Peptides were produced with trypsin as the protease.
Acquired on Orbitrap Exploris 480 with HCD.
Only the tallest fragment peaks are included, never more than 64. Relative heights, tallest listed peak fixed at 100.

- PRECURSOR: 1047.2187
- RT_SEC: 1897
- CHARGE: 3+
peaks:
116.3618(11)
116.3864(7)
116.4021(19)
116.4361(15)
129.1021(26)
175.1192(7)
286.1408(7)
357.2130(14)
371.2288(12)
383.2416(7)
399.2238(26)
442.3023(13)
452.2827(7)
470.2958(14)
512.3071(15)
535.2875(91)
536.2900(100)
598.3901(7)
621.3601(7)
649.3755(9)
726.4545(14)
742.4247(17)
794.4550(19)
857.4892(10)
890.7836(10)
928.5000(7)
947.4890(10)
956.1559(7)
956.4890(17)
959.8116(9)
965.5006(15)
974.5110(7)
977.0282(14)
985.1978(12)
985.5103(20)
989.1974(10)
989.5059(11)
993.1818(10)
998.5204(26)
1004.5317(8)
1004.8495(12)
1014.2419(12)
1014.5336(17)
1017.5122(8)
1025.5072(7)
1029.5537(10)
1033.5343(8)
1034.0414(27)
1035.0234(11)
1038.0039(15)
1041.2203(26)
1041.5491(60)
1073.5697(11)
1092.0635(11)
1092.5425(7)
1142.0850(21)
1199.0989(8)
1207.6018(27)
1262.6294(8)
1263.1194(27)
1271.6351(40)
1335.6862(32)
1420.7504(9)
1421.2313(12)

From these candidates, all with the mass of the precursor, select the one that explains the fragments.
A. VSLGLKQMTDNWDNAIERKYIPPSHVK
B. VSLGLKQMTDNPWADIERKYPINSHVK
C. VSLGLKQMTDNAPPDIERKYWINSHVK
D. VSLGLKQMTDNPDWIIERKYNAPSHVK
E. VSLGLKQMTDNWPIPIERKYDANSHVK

B
Series b and y, matched ions: 14 for A, 19 for B, 14 for C, 15 for D and 14 for E.

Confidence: secure
Identified fragments: 1041.5491 precursor-NH3³⁺, 1271.6351 y21²⁺, 1335.6862 b23²⁺, 1263.1194 y21-NH3²⁺, 1207.6018 y20²⁺, 1034.0414 y17²⁺, 129.1021 y1-H2O, 1041.2203 precursor-H2O³⁺, 1142.0850 y19²⁺, 794.4550 y7, 742.4247 y12²⁺, 357.2130 b4, 470.2958 b5, 726.4545 b7, 977.0282 y16²⁺, 442.3023 a5, 371.2288 int SLGL, 1092.0635 b19²⁺, 1073.5697 b10, 857.4892 b8, 947.4890 y24³⁺, 1420.7504 y24²⁺, 1199.0989 y20-NH3²⁺, 1262.6294 y21-H2O²⁺, 928.5000 y15²⁺, 452.2827 b5-H2O, 621.3601 y10²⁺, 383.2416 y3, 598.3901 b6